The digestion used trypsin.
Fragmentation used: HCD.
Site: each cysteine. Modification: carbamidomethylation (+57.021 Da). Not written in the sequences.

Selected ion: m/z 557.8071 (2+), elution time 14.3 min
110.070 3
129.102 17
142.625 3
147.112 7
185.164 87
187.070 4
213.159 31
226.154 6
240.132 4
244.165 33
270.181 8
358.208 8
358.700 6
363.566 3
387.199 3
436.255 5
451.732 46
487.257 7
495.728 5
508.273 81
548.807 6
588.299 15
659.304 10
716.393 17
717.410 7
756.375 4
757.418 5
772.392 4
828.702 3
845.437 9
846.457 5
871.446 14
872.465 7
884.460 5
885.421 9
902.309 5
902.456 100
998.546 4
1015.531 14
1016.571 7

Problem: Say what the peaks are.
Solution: 147.112: y1 +K, 244.165: y2 +P, 358.208: y3 +N, 588.299: y5 +TE, 716.393: y6 +K, 358.700: y6^2+, 845.437: y7 +E, 902.456: y8 +G, 451.732: y8^2+, 1015.531: y9 +L, 508.273: y9^2+, 213.159: b2 +VL, 270.181: b3 +G, 871.446: b8, 129.102: y1-H2O, 226.154: y2-H2O, 885.421: y8-NH3, 185.164: a2, 548.807: precursor-H2O^2+, 187.070: GE internal

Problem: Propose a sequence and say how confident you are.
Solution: VLGEKTENPK, probability 99%

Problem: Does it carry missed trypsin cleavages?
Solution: 1 found, after K5.

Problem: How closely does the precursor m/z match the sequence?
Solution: Theory gives m/z 557.8088; the error is then -3.0 ppm.

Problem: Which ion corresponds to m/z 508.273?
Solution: m/z 508.273 is y9^2+: the last 9 residues (LGEKTENPK), charge 2+.